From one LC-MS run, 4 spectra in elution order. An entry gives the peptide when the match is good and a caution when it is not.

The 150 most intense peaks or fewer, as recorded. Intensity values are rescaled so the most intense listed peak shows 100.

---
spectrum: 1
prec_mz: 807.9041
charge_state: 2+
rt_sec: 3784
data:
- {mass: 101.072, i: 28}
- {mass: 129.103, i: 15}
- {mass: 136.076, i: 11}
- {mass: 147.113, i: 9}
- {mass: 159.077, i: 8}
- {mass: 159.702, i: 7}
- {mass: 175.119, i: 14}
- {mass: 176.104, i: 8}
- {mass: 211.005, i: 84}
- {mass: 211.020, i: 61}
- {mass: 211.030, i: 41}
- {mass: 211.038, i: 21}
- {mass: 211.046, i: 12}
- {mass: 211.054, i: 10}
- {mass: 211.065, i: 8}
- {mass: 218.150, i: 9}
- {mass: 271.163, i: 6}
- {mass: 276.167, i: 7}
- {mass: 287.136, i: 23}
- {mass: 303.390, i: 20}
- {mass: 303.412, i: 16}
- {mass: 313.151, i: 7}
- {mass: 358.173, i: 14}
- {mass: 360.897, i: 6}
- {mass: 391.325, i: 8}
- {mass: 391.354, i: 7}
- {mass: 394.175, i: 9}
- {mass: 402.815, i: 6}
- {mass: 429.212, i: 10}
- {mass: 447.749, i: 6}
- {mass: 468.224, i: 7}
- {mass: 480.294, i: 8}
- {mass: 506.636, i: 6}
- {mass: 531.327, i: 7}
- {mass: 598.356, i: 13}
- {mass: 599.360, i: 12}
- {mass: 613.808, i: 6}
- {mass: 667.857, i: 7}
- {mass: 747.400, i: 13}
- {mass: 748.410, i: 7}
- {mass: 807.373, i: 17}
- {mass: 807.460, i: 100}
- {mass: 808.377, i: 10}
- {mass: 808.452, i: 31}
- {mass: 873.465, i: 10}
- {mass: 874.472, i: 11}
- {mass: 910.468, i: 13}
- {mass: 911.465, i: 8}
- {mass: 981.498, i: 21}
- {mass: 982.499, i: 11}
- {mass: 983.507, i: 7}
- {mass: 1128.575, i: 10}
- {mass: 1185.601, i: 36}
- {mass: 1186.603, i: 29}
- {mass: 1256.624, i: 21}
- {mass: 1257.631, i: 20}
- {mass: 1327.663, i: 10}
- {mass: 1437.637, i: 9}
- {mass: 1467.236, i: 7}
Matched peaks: y1 = 147.11, y2 = 218.15, y5 = 531.33, y7 = 747.40, y8 = 910.47, y9 = 981.50, y10 = 1128.58, y11 = 1185.60, y12 = 1256.62, y13 = 1327.66, b2 = 159.08, b3 = 287.14, b4 = 358.17, b5 = 429.21, y1-H2O = 129.10, b6-H2O = 468.22, Imm-Q = 101.07, Imm-Y = 136.08, y7 isotope = 748.41, y8 isotope = 911.47, y9 isotope = 982.50, y9 2nd isotope = 983.51, y11 isotope = 1186.60, y12 isotope = 1257.63
Peptide: TGQAAGFAYTDANKAK picked at isotope +1, probability 99%
Mods: none | Protein's organism: Drosophila melanogaster | Neutral mass: 1613.794 Da (M+1 peak)

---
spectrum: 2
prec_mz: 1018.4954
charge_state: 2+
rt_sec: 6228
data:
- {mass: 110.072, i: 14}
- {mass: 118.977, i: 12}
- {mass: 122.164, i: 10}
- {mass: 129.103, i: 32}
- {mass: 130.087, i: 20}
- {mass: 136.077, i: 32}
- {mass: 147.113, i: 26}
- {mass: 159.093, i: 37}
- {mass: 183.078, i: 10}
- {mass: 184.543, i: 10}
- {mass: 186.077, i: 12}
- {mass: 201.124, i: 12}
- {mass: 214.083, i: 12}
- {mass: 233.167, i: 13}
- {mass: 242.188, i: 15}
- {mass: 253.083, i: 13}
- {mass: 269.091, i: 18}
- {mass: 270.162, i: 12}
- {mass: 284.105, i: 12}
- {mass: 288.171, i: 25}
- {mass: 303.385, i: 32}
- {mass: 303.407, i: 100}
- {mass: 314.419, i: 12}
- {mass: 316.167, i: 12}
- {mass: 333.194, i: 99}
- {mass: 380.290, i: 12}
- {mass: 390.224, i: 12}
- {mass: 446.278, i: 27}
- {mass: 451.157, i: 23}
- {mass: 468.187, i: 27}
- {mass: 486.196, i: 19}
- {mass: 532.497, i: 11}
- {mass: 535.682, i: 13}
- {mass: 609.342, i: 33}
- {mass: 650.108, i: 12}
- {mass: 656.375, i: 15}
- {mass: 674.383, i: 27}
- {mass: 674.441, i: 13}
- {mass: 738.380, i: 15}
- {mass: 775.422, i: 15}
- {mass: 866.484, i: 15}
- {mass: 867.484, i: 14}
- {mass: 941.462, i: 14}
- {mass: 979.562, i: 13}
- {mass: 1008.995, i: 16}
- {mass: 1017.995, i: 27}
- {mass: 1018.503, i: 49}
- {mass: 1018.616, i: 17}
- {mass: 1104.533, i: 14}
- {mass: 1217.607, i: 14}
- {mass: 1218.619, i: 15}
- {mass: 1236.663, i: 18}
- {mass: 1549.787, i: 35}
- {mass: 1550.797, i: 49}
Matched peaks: y1 = 147.11, y2 = 333.19, y3 = 446.28, y4 = 609.34, y5 = 738.38, y6 = 866.48, y7 = 979.56, y9 = 1236.66, y12 = 1549.79, b5 = 486.20, y1-H2O = 129.10, y1-NH3 = 130.09, y2-NH3 = 316.17, b2-H2O = 183.08, b5-H2O = 468.19, p-H2O^2 = 1009.00, p^2 = 1018.00, internal-LK = 242.19, Imm-Y = 136.08, Imm-W = 159.09, y6 isotope = 867.48, p^2 isotope = 1018.50, y12 isotope = 1550.80
Peptide: EAGNNPSEEQLKEYIWK picked at isotope +1, probability 99%
Mods: none | Neutral mass: 2034.976 Da (M+1 peak)

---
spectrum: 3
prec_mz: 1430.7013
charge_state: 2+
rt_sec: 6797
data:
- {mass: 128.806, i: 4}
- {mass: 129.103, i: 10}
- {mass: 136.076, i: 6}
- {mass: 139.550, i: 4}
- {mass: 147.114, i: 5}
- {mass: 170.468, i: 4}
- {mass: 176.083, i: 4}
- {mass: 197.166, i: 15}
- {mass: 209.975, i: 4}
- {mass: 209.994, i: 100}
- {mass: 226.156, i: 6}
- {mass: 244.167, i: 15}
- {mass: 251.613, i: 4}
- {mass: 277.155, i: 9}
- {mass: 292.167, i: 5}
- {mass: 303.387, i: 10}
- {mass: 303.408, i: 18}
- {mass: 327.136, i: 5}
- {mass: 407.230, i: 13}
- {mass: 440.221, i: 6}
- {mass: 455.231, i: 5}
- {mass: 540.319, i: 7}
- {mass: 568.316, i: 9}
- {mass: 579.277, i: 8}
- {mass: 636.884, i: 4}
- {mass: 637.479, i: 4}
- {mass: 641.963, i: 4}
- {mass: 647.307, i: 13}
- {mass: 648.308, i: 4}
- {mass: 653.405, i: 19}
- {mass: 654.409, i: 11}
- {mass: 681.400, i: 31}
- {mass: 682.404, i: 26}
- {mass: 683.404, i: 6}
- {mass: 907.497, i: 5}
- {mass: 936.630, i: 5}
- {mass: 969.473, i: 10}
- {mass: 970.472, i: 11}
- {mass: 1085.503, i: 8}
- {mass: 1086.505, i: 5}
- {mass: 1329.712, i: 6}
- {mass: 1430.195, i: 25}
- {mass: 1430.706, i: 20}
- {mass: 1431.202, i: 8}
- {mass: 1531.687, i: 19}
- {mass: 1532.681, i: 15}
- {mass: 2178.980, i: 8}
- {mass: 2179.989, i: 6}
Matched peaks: y1 = 147.11, y2 = 244.17, y3 = 407.23, y5 = 579.28, y9 = 969.47, b2 = 292.17, b3 = 455.23, b4 = 568.32, b5 = 681.40, b7 = 907.50, y1-H2O = 129.10, y2-H2O = 226.16, a4 = 540.32, a5 = 653.41, internal-YYL = 440.22, internal-PEEYK = 647.31, Imm-Y = 136.08, internal-PEEYK isotope = 648.31, a5 isotope = 654.41, b5 isotope = 682.40, b5 2nd isotope = 683.40, y9 isotope = 970.47
Peptide: KYYLLPEEYKPYADDGLGYGDYPK picked at isotope +3, probability 90%
Mods: none | Neutral mass: 2859.388 Da (M+3 peak)

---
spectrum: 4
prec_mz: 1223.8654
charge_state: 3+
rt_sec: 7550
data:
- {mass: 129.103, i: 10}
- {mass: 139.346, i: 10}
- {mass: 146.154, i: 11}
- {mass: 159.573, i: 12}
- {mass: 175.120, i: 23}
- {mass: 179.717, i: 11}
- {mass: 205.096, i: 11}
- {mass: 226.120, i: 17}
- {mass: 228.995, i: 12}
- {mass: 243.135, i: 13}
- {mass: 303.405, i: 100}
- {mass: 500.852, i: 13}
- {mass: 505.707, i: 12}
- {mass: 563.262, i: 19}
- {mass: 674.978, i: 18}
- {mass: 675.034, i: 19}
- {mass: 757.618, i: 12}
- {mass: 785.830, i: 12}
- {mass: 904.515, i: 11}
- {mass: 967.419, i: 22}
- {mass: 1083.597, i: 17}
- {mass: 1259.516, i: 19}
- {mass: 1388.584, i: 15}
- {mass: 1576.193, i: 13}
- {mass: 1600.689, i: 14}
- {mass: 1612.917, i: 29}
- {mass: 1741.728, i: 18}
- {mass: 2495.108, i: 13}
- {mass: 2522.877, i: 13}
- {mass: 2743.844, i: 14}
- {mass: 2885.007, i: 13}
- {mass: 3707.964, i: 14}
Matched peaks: y1 = 175.12, y4 = 563.26, y7 = 967.42, y9 = 1259.52, y13 = 1741.73, b2 = 243.14, b13 = 1600.69
Peptide: LEEGEPPQHYYQEPQTPEQQYESWMEQMR picked at isotope +2, probability 50% / LEEGEPPQHYYQEPQ[Deamidated]TPEQQYESWMEQMR picked at isotope +1, probability 25% / LEEGEPPQHYYQEPQTPEQQ[Deamidated]YESWMEQMR picked at isotope +1, probability 5%
Either deamidation, or the instrument picked a heavier isotope.
Protein's organism: Drosophila melanogaster | Neutral mass: 3668.574 Da (M+2 peak)

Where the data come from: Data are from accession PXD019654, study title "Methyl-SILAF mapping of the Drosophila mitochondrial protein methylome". organism=Drosophila melanogaster. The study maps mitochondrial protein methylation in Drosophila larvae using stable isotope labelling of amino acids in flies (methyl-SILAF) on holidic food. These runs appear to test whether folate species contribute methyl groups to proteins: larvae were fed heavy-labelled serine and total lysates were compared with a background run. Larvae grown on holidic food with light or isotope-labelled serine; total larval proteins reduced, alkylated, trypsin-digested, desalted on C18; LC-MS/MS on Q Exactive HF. Digestion: trypsin. How were the ions fragmented? By HCD.